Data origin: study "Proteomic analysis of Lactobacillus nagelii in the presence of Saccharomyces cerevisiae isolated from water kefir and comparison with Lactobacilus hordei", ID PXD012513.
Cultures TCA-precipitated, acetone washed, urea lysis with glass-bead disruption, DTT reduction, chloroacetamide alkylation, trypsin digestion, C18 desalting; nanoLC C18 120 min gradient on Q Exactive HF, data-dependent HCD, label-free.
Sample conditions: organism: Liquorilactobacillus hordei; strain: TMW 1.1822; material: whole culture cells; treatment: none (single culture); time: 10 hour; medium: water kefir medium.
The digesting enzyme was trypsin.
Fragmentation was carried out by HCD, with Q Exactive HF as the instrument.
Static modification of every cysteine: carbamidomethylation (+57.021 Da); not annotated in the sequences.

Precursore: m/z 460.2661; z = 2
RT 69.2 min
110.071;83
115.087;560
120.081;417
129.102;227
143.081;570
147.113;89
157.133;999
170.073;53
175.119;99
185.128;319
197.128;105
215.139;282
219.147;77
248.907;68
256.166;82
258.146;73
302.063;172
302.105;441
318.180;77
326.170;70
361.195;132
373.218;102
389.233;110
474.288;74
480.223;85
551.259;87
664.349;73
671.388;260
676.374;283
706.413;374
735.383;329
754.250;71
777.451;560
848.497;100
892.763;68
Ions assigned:
147.113,y1
706.413,y6
777.451,y7
143.081,b2
129.102,y1-18
258.146,y2-18
115.087,a2
318.180,internal-GFL
120.081,imm. F
Best match: AAAGFLLEK (firm, 99%)
Modifications: none | Chemical formula: C43H70N10O12 | Calculated monoisotopic mass: 918.5175 Da | Intensity explained: 39% | Precursor neutral mass: 918.518 Da